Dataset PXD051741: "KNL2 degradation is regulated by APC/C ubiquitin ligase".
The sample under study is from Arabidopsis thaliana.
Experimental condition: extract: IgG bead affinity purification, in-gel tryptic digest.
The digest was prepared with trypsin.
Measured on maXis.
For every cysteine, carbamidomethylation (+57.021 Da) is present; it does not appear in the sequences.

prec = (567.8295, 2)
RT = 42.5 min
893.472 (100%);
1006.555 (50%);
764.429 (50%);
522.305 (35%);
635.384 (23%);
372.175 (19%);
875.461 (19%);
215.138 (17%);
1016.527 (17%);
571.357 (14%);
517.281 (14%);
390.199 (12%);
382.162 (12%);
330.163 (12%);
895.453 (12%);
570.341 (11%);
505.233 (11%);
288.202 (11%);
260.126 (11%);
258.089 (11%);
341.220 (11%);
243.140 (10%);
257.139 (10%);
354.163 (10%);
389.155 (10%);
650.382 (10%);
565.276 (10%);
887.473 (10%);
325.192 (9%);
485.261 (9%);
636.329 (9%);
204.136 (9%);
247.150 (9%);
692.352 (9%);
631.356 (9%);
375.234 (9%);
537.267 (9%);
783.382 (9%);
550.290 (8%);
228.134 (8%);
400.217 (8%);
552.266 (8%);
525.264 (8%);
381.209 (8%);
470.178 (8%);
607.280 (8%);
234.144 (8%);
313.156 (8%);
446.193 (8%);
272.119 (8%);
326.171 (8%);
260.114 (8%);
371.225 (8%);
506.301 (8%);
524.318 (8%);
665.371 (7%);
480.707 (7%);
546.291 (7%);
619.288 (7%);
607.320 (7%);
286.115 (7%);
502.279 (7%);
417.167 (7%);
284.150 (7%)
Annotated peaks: 288.20 -> y2, 354.16 -> internal LEE-18, 371.23 -> b3, 372.18 -> internal LEE, 375.23 -> y3, 390.20 -> internal ELF, 485.26 -> internal LEEL, 522.31 -> y4, 635.38 -> y5, 764.43 -> y6, 875.46 -> y7-18, 893.47 -> y7, 1006.56 -> y8
Proposed peptide: KLEELFSLR 0.99
Calculated monoisotopic mass: 1133.6445 Da | Intensity explained: 43% | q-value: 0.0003